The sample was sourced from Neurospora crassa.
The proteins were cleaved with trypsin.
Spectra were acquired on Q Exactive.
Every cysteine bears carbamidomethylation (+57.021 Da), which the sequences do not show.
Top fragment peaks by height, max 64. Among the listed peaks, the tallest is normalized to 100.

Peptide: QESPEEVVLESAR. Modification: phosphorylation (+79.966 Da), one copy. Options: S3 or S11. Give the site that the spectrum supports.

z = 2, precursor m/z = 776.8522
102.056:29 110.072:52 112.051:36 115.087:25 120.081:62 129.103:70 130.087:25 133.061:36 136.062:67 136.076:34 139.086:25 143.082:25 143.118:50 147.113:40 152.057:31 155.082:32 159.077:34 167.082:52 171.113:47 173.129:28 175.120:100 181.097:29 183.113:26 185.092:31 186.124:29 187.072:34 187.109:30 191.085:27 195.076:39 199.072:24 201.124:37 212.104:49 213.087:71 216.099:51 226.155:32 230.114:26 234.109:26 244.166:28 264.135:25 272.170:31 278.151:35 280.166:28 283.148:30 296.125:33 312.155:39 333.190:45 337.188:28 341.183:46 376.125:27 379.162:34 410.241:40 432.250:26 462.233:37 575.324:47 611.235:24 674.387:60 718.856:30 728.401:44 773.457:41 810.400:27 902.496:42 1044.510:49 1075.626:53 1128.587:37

Ion evidence (y3 at 333.190, y5 at 575.324 and y6 at 674.387) fits S3, not S11. S3 carries the modification: QES[+79.9663]PEEVVLESAR.

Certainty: 90%
What each peak is: 102.056 (immonium E), 175.120 (y1), 230.114 (a2), 333.190 (y3), 462.233 (y4), 575.324 (y5), 674.387 (y6), 773.457 (y7), 902.496 (y8), 1128.587 (y10)